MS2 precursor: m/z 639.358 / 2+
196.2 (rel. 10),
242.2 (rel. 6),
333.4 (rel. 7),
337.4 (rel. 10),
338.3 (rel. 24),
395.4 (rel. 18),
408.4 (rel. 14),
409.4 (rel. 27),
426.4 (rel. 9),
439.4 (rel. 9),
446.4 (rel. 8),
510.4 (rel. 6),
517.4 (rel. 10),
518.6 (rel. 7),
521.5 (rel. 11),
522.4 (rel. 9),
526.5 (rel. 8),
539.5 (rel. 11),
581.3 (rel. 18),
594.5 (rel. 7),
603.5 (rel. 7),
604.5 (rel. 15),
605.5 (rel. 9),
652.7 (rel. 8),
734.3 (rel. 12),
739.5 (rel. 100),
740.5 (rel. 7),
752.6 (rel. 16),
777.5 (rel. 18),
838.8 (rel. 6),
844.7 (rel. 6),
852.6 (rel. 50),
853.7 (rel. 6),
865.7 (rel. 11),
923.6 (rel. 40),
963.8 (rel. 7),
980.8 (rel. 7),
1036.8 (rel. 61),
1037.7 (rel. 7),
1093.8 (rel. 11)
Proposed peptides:
#1 QILALTGWGYR	0.85
Mods: none; Calculated monoisotopic mass: 1276.6928 Da; Matched intensity: 68%; Bonds covered: 6 of 10
What each peak is:
242.2  b2
337.4  b3-H2O
338.3  y2 or b3-NH3
395.4  y3
408.4  b4-H2O
409.4  b4-NH3
426.4  b4
521.5  b5-H2O
539.5  b5
581.3  y4
739.5  y6
740.5  y6 iso1
852.6  y7
853.7  y7 iso1
865.7  b8-H2O
923.6  y8
1036.8  y9
1037.7  y9 iso1

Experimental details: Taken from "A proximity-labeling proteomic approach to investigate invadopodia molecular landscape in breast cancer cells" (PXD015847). The biological material was derived from Homo sapiens. Conditions of this sample: strain: MDA-MB-231; material: cells; extract: avidin pulldown of biotinylated proteins. Proteins were digested with trypsin. The peptides were measured on LTQ Orbitrap Velos. Low-resolution MS/MS; allow 0.5 m/z on fragment masses.